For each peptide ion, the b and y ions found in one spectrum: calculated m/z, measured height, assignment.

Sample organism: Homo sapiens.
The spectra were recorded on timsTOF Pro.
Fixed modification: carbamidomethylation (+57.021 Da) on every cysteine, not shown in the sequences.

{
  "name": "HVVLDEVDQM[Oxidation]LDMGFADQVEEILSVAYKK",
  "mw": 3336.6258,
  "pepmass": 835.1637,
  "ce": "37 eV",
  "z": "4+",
  "productMz": [964.495, 591.777, 1035.510, 808.493, 792.425, 1050.619, 1078.551, 907.452, 898.975, 693.357, 1209.035, 564.314, 1030.459, 438.271, 761.412, 1022.009, 509.308, 1521.816, 870.464],
  "abundance": [100, 97, 96, 88, 87, 87, 87, 85, 83, 81, 74, 73, 73, 72, 65, 61, 42, 28, 11],
  "annotation": ["y17(2+)", "b10(2+)", "b9", "y7", "b7", "y9", "y19(2+)", "b8", "y16(2+)", "b6", "b21(2+)", "b5", "b18(2+)", "y3", "y13(2+)", "y18(2+)", "y4", "y13", "y15(2+)"]
}

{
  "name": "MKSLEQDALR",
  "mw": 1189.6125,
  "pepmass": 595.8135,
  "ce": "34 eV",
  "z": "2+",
  "productMz": [347.175, 589.301, 731.368, 931.484, 359.240, 1016.508, 260.143, 602.326, 832.387, 1059.579, 844.452],
  "abundance": [100, 80, 63, 56, 44, 41, 40, 37, 34, 28, 10],
  "annotation": ["b3", "b5", "y6", "y8", "y3", "b9", "b2", "y5", "b7", "y9", "y7"]
}

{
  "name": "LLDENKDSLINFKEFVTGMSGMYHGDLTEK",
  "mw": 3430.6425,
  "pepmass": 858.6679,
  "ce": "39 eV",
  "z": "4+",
  "productMz": [684.800, 962.458, 514.767, 763.834, 953.501, 951.424, 619.280, 585.288, 377.203, 662.336, 1317.135, 1425.614, 342.202, 1526.661],
  "abundance": [100, 80, 78, 78, 68, 57, 47, 45, 43, 43, 40, 36, 32, 31],
  "annotation": ["y12(2+)", "y8", "b9(2+)", "y14(2+)", "b16(2+)", "y17(2+)", "y11(2+)", "b5", "y3", "y6", "b23(2+)", "y13", "b3", "y14"]
}

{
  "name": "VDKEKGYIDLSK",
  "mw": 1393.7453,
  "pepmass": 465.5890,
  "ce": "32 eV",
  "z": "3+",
  "productMz": [462.263, 795.425, 234.145, 462.256, 347.229, 820.420, 648.346, 581.311],
  "abundance": [100, 84, 83, 82, 63, 53, 49, 9],
  "annotation": ["y8(2+)", "y7", "y2", "y4", "y3", "b7", "y11(2+)", "b10(2+)"]
}

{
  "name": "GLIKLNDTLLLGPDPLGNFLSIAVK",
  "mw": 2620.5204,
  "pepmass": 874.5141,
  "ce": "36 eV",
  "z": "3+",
  "productMz": [626.387, 579.848, 780.953, 770.940, 597.876, 714.398, 474.779, 685.888, 1061.635, 630.419, 754.446, 837.495, 855.493, 541.334, 1194.746, 1370.768, 430.302, 284.197, 777.487, 996.562, 639.419, 1081.662, 968.578, 317.218, 525.376, 1427.789, 517.334, 428.250, 948.551, 1158.688, 637.361, 891.530, 1251.767],
  "abundance": [100, 91, 87, 83, 78, 74, 67, 63, 62, 58, 58, 53, 47, 46, 46, 46, 45, 44, 40, 37, 37, 36, 34, 33, 30, 20, 18, 16, 14, 13, 7, 6, 6],
  "annotation": ["b12(2+)", "y11(2+)", "b15(2+)", "y15(2+)", "b11(2+)", "y14(2+)", "y9(2+)", "y13(2+)", "y10", "y6", "b7", "b16(2+)", "b8", "b10(2+)", "b11", "y13", "y4", "b3", "y7", "b19(2+)", "b6", "b10", "b9", "y3", "b5", "y14", "y5", "b8(2+)", "y9", "y11", "y12(2+)", "y8", "b12"]
}

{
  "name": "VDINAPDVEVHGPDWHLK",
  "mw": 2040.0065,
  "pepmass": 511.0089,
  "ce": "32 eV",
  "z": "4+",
  "productMz": [544.785, 397.256, 698.362, 328.187, 989.495, 764.881, 1088.564, 442.230, 583.335, 716.354, 852.436, 795.415, 513.267],
  "abundance": [100, 75, 69, 53, 51, 46, 45, 42, 40, 39, 39, 21, 7],
  "annotation": ["y9(2+)", "y3", "y5", "b3", "y8", "y13(2+)", "y9", "b4", "y4", "y12(2+)", "y7", "y6", "b5"]
}

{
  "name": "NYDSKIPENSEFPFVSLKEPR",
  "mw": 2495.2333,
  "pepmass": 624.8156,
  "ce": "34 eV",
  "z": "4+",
  "productMz": [608.267, 536.811, 888.452, 975.562, 488.285, 278.114, 272.172, 729.425, 1072.615],
  "abundance": [100, 79, 74, 70, 64, 58, 48, 45, 35],
  "annotation": ["b5", "y9(2+)", "y15(2+)", "y8", "y8(2+)", "b2", "y2", "y6", "y9"]
}

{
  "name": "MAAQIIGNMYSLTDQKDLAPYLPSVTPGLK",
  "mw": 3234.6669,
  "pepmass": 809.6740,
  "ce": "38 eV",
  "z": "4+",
  "productMz": [798.472, 399.740, 414.271, 1093.517, 701.419, 586.340, 1153.618, 799.413, 1171.672, 997.490, 515.319, 1033.008, 628.349, 614.387, 515.265, 911.556, 402.181, 1074.619, 1028.570],
  "abundance": [100, 72, 64, 55, 47, 37, 37, 31, 31, 30, 29, 26, 23, 21, 20, 19, 14, 8, 4],
  "annotation": ["y8", "y8(2+)", "y4", "b10", "y7", "y11(2+)", "y21(2+)", "b8", "y11", "b18(2+)", "y5", "b19(2+)", "b6", "y6", "b5", "y9", "b4", "y10", "y19(2+)"]
}

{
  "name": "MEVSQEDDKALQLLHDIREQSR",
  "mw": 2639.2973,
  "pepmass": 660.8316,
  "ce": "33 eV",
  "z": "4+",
  "productMz": [394.722, 788.437, 754.421, 520.765, 360.159, 1097.564, 697.879, 911.500, 1133.478, 575.249, 853.987],
  "abundance": [100, 64, 54, 53, 50, 49, 47, 44, 36, 25, 18],
  "annotation": ["y6(2+)", "y6", "y12(2+)", "y8(2+)", "b3", "y18(2+)", "y11(2+)", "y15(2+)", "b10", "b5", "y14(2+)"]
}

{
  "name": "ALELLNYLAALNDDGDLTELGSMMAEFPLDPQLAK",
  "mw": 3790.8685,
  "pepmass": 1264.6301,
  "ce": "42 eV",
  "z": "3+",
  "productMz": [817.899, 427.255, 671.372, 314.171, 654.382, 1304.101, 1072.604, 1228.657, 1488.222, 556.345, 881.509, 1028.578, 1359.698, 938.963],
  "abundance": [100, 80, 77, 73, 65, 65, 63, 50, 50, 48, 43, 43, 37, 35],
  "annotation": ["y15(2+)", "b4", "y6", "b3", "b6", "y24(2+)", "b10", "y11", "y28(2+)", "y5", "y8", "y9", "y12", "y17(2+)"]
}

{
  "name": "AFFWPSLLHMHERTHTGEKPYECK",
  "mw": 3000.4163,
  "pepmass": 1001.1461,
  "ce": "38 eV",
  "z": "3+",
  "productMz": [748.861, 550.290, 951.933, 300.128, 696.302, 1099.572, 1111.509, 556.258, 1505.717, 1496.714],
  "abundance": [100, 90, 49, 42, 41, 39, 36, 28, 26, 26],
  "annotation": ["b12(2+)", "b9(2+)", "y15(2+)", "y4(2+)", "y5", "b9", "y9", "y9(2+)", "y12", "b12"]
}

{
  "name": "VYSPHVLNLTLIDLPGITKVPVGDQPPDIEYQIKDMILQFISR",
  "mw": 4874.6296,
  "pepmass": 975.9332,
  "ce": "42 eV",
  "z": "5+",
  "productMz": [675.893, 1335.747, 733.406, 619.351, 1087.633, 1103.583, 827.953, 789.948, 1401.231, 682.392, 1055.056, 1124.610, 876.530, 796.435, 584.283, 650.362, 263.139, 763.446, 910.478, 1237.694, 1185.693, 1122.598, 1023.562, 1351.697, 1491.835, 1007.571, 522.303, 1250.693, 1465.805, 1350.778, 1214.204],
  "abundance": [100, 95, 92, 89, 81, 79, 77, 75, 73, 72, 70, 69, 68, 64, 60, 60, 49, 48, 45, 45, 43, 42, 40, 39, 35, 31, 23, 21, 10, 9, 7],
  "annotation": ["b12(2+)", "b25(2+)", "b13(2+)", "b11(2+)", "b20(2+)", "y18(2+)", "y13(2+)", "b14(2+)", "y24(2+)", "y11(2+)", "y17(2+)", "b10", "y7", "b7", "b5", "y5", "b2", "y6", "b8", "b11", "b22(2+)", "y9", "b9", "y23(2+)", "y12", "y8", "y4", "y10", "b13", "b12", "b23(2+)"]
}

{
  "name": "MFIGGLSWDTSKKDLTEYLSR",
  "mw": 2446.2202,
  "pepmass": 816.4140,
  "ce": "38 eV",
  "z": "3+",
  "productMz": [1028.521, 392.200, 279.116, 768.389, 871.441, 720.888, 1000.010, 538.298, 914.957, 996.500, 1085.063, 1158.597, 1124.595, 619.327, 881.473, 1007.466, 706.359],
  "abundance": [100, 54, 48, 48, 45, 32, 32, 26, 26, 24, 23, 21, 19, 16, 12, 9, 3],
  "annotation": ["y18(2+)", "b3", "b2", "y6", "y14(2+)", "y12(2+)", "y17(2+)", "y4", "y15(2+)", "y8", "y19(2+)", "y20(2+)", "y9", "b6", "y7", "b9", "b7"]
}